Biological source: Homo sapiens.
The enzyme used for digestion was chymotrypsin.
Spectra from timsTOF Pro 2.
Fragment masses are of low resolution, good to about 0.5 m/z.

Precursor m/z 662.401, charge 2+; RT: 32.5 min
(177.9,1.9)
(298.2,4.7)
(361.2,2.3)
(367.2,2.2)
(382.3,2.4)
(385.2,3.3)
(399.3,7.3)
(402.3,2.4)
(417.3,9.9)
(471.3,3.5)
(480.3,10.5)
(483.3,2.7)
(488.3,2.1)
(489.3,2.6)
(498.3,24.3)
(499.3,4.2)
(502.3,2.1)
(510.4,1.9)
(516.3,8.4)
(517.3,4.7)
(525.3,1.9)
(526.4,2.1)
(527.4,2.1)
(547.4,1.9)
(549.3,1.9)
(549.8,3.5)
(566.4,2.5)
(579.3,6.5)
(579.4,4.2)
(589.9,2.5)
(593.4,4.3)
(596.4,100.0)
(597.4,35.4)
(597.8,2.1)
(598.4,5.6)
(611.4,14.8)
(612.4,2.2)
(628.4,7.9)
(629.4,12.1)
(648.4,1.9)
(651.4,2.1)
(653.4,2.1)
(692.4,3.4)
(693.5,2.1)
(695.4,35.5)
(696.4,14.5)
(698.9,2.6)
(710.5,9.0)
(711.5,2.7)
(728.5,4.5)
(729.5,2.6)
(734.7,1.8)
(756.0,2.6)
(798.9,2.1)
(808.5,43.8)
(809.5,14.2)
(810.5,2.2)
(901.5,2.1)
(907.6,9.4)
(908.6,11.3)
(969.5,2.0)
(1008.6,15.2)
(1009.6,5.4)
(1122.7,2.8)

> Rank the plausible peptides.
TTITVLVPPRNL
Confidence: 99%

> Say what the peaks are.
b(3)-H2O 298.2 | y(3)-NH3 385.2 | b(4)-H2O 399.3 | y(3) 402.3 | b(4) 417.3 | a(5) 488.3 | b(5)-H2O 498.3 | b(5) 516.3 | y(5)-NH3 579.3 | y(5) 596.4 | y(5) 13C 597.4 | b(6)-H2O 611.4 | b(6)-H2O 13C 612.4 | b(6) 629.4 | parent-H2O^2 653.4 | y(6) 695.4 | y(6) 13C 696.4 | b(7)-H2O 710.5 | b(7)-H2O 13C 711.5 | b(7) 728.5 | b(7) 13C 729.5 | y(7) 808.5 | y(7) 13C 809.5 | y(8) 907.6 | y(9) 1008.6 | y(9) 13C 1009.6

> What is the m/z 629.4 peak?
Ion b(6) is the peak at m/z 629.4: the first 6 residues (TTITVL), charge 1+.

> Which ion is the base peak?
Assignment for m/z 596.4: y(5), i.e. the last 5 residues (PPRNL), charge 1+.

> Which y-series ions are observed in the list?
y3, y5, y6, y7, y8 and y9.